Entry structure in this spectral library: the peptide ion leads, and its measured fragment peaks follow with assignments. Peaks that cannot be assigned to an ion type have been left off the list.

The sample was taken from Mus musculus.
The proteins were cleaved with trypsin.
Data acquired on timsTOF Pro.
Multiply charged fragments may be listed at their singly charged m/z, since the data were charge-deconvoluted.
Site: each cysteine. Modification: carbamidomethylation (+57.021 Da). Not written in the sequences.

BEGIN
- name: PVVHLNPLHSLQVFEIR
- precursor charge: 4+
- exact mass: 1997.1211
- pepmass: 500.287
mass  Relative  Annotation
237.13  70  int. VH
288.20  280  y(2)
296.19  95  b(3)
336.20  141  int. VVH
348.20  88  int. PLH
350.22  91  int. VHL
376.18  83  int. VFE
400.22  165  y(3)-NH3
417.24  630  y(3)
433.25  185  b(4)
462.24  66  int. HLNP
466.24  110  int. HSLQ
546.34  83  b(5)
547.29  80  y(4)-NH3
564.31  965  y(4)
646.35  86  y(5)-NH3
660.38  999  b(6)
663.38  834  y(5)
726.89  66  y(12) 2+
757.44  308  b(7)
774.41  134  y(6)-NH3
791.44  638  y(6)
870.52  594  b(8)
904.52  360  y(7)
974.53  68  y(8)-NH3
991.56  424  y(8)
1076.60  185  b(10)-H2O
1094.61  528  b(10)
1111.59  143  y(9)-NH3
1128.61  125  y(9)
1179.69  109  a(11)
1207.69  90  b(11)
1335.75  167  b(12)
1702.94  131  y(14)
END
Conf.: very strong